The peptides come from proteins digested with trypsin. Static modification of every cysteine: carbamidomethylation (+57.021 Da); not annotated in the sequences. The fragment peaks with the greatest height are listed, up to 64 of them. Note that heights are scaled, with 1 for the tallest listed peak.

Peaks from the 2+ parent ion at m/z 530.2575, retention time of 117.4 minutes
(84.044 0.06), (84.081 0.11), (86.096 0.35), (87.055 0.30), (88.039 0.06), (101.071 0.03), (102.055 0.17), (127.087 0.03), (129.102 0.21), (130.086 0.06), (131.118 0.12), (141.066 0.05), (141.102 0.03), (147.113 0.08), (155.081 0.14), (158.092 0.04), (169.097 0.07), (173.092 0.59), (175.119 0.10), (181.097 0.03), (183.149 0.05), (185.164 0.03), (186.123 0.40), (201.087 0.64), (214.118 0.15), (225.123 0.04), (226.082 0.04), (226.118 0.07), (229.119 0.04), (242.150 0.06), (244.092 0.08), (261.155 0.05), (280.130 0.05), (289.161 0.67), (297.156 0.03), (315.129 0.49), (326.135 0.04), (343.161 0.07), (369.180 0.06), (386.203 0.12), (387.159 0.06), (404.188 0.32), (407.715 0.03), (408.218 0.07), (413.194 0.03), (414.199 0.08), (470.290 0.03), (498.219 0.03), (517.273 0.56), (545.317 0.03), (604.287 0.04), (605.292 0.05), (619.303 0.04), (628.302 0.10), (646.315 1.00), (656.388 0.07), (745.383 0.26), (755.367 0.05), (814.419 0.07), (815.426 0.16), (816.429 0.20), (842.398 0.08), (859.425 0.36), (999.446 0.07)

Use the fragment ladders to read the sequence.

Converting the precursor at m/z 530.2575 (2+) to neutral mass gives 1058.500 Da.

y series from the C-terminal end, starting value H2O + H+ (19.018):
y1 175.119: +156.101 = R
y(n) 289.161: +114.042 = tentatively N, or G + G
y(n) 404.188: +115.027 = D
y(n) 517.273: +113.085 = L/I
y(n) 646.315: +129.042 = E
y(n) 745.383: +99.068 = V
y(n) 859.425: +114.042 = N
How far from the last y ion to MH+? 200.08 = a gap that may be A + E (this step gives no order)

Series: b; read from: N-terminus; start: a proton (1.007):
b2 201.087: +200.080 = a gap that may be A + E (this step gives no order)
b3 315.129: +114.042 = N
b4 414.199: +99.070 = V

That gives <gap 200.080>NVELD<gap 114.042>R; these steps do not settle the rest. Read L as L or I.

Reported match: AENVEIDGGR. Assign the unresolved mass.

200.080 Da is AE, whose residues add up to 200.080.
114.042 Da is GG, whose residues add up to 114.043.
Peptide mass: 1058.499 Da (calculated).

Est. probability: 0.99
Peak labels:
646.315  y6
289.161  y3
201.087  b2
173.092  a2
517.273  y5
315.129  b3
186.123  NV-CO internal
859.425  y8
86.096  immonium L/I
404.188  y4
87.055  immonium N
745.383  y7
102.055  immonium E
214.118  NV internal
386.203  a4
175.119  y1
628.302  y6-H2O
842.398  y8-NH3
414.199  b4
244.092  EN internal
343.161  ENV internal
84.044  immonium E-H2O
88.039  immonium D
387.159  y4-NH3
158.092  y1-NH3
229.119  VE internal
226.082  EN-H2O internal